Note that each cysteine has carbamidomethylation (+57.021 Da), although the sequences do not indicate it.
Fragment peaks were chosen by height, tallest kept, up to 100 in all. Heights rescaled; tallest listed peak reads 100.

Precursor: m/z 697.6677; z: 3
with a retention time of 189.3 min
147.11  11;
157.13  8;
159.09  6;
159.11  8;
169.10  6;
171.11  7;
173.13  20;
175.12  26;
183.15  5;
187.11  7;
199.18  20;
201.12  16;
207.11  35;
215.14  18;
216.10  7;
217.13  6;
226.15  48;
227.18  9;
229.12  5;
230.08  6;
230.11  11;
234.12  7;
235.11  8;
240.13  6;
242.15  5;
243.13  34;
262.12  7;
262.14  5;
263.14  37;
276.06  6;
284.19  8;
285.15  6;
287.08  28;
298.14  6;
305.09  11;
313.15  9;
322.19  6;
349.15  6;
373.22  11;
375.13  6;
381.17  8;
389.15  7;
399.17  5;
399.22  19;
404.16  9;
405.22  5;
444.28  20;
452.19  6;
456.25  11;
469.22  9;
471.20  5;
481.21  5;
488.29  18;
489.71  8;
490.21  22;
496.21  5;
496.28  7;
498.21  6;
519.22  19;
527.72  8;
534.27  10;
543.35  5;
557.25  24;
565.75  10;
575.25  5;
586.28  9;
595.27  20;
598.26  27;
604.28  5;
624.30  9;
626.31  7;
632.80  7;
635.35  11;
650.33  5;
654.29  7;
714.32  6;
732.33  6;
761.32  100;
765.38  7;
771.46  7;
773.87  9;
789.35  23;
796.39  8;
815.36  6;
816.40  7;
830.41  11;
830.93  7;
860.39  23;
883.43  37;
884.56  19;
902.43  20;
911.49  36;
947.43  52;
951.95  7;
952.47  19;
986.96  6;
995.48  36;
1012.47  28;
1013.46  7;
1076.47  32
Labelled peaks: 175.12 = y1 +R, 322.19 = y2 +F, 469.22 = y3 +M[Oxidation], 598.26 = y4 +E, 761.32 = y5 +Y, 381.17 = y5++, 860.39 = y6 +V, 947.43 = y7 +S, 1076.47 = y8 +E, 305.09 = b3 +GSC, 404.16 = b4 +V, 732.33 = b7 +TQV, 789.35 = b8 +G, 902.43 = b9 +L, 405.22 = y3-CH4SO, 534.27 = y4-CH4SO, 883.43 = y7-CH4SO, 1012.47 = y8-CH4SO, 586.28 = y9-H2O++, 287.08 = b3-H2O, 714.32 = b7-H2O, 284.19 = internal GLL, 285.15 = internal QVG
Peptide call: GSCVTQVGLLESVYEM[Oxidation]FR
Confidence: almost certain, 99%
Theoretical neutral mass: 2089.9813 Da | Bond coverage: 13 of 17 | Protein match: DNA-dependent protein kinase catalytic subunit (PRKDC, P78527) | Protein positions: 1789-1806 | Protein's organism: Homo sapiens | Observed mass: 2089.981 Da | Residues whose order the peaks leave open: G1-C3, T5-V7

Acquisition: The analysed material came from Homo sapiens. The protease here was trypsin. Fragment ions were generated by HCD.